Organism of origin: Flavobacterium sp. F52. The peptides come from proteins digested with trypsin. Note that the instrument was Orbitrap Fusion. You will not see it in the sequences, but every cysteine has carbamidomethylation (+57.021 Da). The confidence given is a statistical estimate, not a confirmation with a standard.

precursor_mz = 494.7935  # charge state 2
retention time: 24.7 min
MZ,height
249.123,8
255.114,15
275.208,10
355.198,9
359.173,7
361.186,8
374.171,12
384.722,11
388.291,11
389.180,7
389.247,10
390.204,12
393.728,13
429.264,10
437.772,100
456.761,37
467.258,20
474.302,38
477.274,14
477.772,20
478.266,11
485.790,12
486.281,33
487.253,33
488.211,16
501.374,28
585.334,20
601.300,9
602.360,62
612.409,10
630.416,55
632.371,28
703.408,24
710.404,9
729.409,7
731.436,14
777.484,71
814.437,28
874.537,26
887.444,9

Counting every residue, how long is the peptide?
Residue count: 8.

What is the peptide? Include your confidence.
NPFEIIKK 99%

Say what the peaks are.
275.208 y(2); 359.173 b(3); 374.171 int PFE; 388.291 y(3); 389.247 y(6)(2+); 390.204 int FEI; 437.772 y(7)(2+); 485.790 prec-H2O(2+); 486.281 prec-NH3(2+); 487.253 int PFEI; 488.211 b(4); 501.374 y(4); 601.300 b(5); 612.409 y(5)-H2O; 630.416 y(5); 777.484 y(6); 874.537 y(7)

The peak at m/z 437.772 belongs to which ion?
m/z 437.772 = y(7)(2+); the last 7 residues (PFEIIKK), charge 2+.

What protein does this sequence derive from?
DUF2805 domain containing protein (NU08_3707, A0A444VVG5, Flavobacterium anhuiense), residues 26 to 33; it is shared, with other genes numbering 1.